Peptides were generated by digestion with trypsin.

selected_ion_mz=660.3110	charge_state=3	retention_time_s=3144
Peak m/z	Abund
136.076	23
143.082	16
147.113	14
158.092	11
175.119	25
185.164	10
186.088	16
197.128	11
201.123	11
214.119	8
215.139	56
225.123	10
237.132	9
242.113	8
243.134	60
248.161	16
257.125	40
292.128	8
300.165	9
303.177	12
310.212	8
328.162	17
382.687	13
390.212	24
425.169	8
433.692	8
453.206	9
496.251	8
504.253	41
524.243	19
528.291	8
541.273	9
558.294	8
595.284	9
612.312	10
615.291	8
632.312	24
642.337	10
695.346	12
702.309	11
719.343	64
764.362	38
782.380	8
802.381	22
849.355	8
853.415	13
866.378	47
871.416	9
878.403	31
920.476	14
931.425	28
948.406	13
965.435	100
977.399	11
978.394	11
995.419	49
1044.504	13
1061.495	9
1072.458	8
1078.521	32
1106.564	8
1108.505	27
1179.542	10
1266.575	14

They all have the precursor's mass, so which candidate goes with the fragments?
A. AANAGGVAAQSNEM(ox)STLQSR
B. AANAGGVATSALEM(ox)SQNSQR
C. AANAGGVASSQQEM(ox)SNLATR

B

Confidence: high, 99%
Interpreted peaks:
m/z 175.119: y1
m/z 303.177: y2
m/z 390.212: y3
m/z 504.253: y4
m/z 632.312: y5
m/z 719.343: y6
m/z 866.378: y7
m/z 433.692: y7 2+
m/z 995.419: y8
m/z 1108.505: y9
m/z 1179.542: y10
m/z 1266.575: y11
m/z 143.082: b2
m/z 257.125: b3
m/z 328.162: b4
m/z 541.273: b7
m/z 612.312: b8
m/z 158.092: y1-NH3
m/z 615.291: y5-NH3
m/z 802.381: y7-CH4SO
m/z 849.355: y7-NH3
m/z 931.425: y8-CH4SO
m/z 978.394: y8-NH3
m/z 1044.504: y9-CH4SO
m/z 524.243: b7-NH3
m/z 595.284: b8-NH3
m/z 695.346: b9-H2O
m/z 782.380: b10-H2O
m/z 853.415: b11-H2O
m/z 300.165: a4
m/z 186.088: int(AN)
m/z 214.119: int(GGV)
m/z 215.139: int(LE-CO)
m/z 225.123: int(LE-H2O)
m/z 243.134: int(LE)